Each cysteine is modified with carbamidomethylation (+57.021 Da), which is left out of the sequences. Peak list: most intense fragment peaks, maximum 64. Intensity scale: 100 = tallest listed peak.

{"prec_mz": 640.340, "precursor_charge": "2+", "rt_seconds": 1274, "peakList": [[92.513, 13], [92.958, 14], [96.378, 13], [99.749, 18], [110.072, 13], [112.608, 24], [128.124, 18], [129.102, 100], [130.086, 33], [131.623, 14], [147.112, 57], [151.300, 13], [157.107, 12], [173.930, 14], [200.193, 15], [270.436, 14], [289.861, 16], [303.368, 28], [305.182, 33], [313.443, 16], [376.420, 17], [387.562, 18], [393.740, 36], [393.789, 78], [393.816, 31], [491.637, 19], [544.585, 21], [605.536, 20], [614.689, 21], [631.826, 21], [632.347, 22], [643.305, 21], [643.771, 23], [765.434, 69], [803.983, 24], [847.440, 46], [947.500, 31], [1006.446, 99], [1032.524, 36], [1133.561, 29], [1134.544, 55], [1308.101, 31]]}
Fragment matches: y1-H2O 129.102 | y1-NH3 130.086 | y1 147.112 | y3 305.182 | precursor-NH3 2+ 631.826 | b5 632.347 | b7 847.440 | b9 1032.524 | b10 1133.561
Proposed sequence: RAQYLTNQGTK, confident
Formula: C54H90N18O18
Intensity explained: 30%
Bonds covered: 5 of 10
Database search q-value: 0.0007
Protein match: Putative fad oxidoreductase (A0A3Q0KKL2)
Protein positions: 136-146
Taxon: Schistosoma mansoni
Neutral mass: 1278.665 Da
Order taken from the database: R1-L5, T6-N7

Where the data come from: Biological source: Schistosoma mansoni. Experimental condition: material: esophageal fragment of adult worm; time: adult, 45 days after mouse infection. Proteins were cut into peptides with trypsin. Data were collected on Q Exactive HF.